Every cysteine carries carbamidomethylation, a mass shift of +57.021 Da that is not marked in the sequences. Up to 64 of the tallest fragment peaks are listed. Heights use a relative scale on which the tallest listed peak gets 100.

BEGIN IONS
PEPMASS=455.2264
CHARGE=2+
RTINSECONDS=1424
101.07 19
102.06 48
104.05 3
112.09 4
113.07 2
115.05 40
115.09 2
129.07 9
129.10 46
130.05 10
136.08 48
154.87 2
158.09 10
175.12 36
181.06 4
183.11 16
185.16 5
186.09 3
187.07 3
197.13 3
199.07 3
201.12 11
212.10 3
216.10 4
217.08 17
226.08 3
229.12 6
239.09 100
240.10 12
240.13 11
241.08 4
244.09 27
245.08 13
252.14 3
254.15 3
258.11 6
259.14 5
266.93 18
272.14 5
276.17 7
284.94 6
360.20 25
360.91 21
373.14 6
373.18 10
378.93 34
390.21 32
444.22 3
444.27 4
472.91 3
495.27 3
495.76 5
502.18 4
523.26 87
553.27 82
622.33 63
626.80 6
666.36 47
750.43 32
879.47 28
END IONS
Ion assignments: 553.27 -> y4, 136.08 -> imm Y, 102.06 -> imm E, 666.36 -> y5, 115.05 -> b2, 175.12 -> y1, 390.21 -> y3, 244.09 -> b3, 373.18 -> y3-NH3, 158.09 -> y1-NH3, 276.17 -> y2, 259.14 -> y2-NH3, 112.09 -> imm R-NH3, 216.10 -> a3, 226.08 -> b3-H2O
Candidate peptides: {"GGELYNTR": "99%"}
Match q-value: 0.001
Source protein: Elongation factor G (fusA, A0AA87NRK8)
Location: 336-343
Precursor neutral mass: 908.438 Da
Probable co-eluting peptide: LDEQEKVYANR, 3+, precursor 455.57. Ions: 229.12 -> b2, 360.20 -> y3, 523.26 -> y4, 622.33 -> y5, 750.43 -> y6, 879.47 -> y7

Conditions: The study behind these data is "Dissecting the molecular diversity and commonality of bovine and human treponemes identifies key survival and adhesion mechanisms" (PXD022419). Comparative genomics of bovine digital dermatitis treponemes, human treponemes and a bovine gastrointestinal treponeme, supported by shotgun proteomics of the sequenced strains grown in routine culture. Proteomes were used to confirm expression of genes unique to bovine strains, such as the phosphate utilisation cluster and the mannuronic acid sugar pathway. Recorded for this sample: material: cell pellet. Protein cleavage by trypsin. The spectra were recorded on Q Exactive.